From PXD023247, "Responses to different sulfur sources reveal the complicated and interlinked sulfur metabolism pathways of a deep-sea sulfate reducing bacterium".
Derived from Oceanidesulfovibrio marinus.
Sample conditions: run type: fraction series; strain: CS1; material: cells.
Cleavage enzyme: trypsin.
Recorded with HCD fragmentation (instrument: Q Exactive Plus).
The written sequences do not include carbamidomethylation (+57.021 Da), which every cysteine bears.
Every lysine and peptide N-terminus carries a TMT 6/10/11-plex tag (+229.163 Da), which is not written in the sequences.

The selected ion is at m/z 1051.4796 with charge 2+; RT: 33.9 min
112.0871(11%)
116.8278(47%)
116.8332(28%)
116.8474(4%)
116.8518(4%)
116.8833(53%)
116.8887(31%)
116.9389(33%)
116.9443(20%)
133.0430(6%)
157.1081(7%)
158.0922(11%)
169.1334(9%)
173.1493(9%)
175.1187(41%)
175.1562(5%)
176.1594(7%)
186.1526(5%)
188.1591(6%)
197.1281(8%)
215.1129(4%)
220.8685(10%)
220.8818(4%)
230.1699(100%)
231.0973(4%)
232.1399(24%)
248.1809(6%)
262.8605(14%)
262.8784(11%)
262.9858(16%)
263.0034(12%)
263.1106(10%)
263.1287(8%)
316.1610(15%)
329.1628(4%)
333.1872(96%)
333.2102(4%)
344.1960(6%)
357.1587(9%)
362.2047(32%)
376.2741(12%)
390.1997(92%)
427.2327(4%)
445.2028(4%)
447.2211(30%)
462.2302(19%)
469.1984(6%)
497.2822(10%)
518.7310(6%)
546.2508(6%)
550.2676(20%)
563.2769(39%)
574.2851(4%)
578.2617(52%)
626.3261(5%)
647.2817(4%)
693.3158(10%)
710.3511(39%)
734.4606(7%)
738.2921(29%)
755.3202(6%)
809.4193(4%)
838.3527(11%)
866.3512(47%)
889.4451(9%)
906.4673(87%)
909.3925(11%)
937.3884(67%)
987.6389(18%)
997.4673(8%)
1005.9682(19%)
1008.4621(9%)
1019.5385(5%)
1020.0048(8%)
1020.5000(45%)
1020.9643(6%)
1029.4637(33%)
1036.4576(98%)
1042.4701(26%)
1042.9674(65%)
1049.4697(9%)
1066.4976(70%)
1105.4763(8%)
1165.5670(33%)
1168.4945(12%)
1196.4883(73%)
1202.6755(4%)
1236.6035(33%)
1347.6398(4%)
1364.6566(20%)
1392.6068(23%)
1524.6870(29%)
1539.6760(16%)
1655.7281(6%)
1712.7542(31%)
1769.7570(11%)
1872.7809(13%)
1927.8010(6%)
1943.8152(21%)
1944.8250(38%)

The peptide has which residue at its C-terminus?
Arginine [R].

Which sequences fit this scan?
#1 CGMCQAVCPVFTETGR	near certain, 99%

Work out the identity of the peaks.
112.0871 -> R-NH3 immonium, 133.0430 -> C(cam) immonium, 157.1081 -> y1-H2O, 158.0922 -> y1-NH3, 169.1334 -> internal-PV-CO, 175.1187 -> y1, 197.1281 -> internal-PV, 215.1129 -> y2-NH3, 230.1699 -> cleaved tag, 231.0973 -> internal-TE, 232.1399 -> y2, 316.1610 -> y3-NH3, 333.1872 -> y3, 344.1960 -> internal-PVF, 357.1587 -> internal-VCP, 362.2047 -> a1, 390.1997 -> b1, 445.2028 -> y4-NH3, 447.2211 -> b2, 462.2302 -> y4, 546.2508 -> y5-NH3, 550.2676 -> a3, 563.2769 -> y5, 574.2851 -> y10-H2O²⁺, 578.2617 -> b3, 693.3158 -> y6-NH3, 710.3511 -> y6, 738.2921 -> b4, 809.4193 -> y7, 838.3527 -> a5, 866.3512 -> b5, 889.4451 -> y8-NH3, 906.4673 -> y8, 909.3925 -> a6, 937.3884 -> b6, 1008.4621 -> a7, 1036.4576 -> b7, 1042.4701 -> prec-H2O²⁺, 1042.9674 -> prec-NH3²⁺, 1049.4697 -> y9-NH3, 1066.4976 -> y9, 1165.5670 -> y10, 1168.4945 -> a8, 1196.4883 -> b8, 1236.6035 -> y11, 1347.6398 -> y12-NH3, 1364.6566 -> y12, 1392.6068 -> b10, 1524.6870 -> y13, 1539.6760 -> b11, 1655.7281 -> y14, 1712.7542 -> y15, 1769.7570 -> b13